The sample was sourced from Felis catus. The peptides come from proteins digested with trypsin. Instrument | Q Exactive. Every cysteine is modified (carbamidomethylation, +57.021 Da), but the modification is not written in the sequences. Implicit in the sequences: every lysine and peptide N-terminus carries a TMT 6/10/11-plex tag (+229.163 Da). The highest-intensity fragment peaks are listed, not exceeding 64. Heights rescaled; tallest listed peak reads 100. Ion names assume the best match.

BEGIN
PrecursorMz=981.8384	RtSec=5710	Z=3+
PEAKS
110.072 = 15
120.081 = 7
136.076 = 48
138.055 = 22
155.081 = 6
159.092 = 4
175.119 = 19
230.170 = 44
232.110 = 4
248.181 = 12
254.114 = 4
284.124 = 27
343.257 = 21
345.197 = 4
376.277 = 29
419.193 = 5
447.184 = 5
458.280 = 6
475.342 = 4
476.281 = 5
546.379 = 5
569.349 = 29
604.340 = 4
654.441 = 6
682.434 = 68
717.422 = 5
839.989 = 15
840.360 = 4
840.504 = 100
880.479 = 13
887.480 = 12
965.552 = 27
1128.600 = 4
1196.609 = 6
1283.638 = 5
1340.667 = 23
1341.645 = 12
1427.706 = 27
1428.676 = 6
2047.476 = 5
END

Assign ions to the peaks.
y(1) +R 175.119, y(4) +TSL 476.281, y(5) +Q 604.340, y(6) +L 717.422, y(7) +Y 880.479, y(10) +GCV 1196.609, y(11) +S 1283.638, y(12) +G 1340.667, y(13) +S 1427.706, b(1) +L 343.257, b(3) +PE 569.349, b(4) +I 682.434, b(7) +PGE 965.552, b(8) +Y 1128.600, a(4) 654.441, PG internal 155.081, PGE internal 284.124, PGEY internal 447.184, immonium Y 136.076, tag ion 230.170

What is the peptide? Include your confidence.
LPEIPGEYSTTVSGSGCVYLQTSLR
Certainty: very strong

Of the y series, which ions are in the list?
y1, y4, y5, y6, y7, y10, y11, y12 and y13.

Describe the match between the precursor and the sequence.
+1.2 ppm, based on a calculated m/z of 981.8372.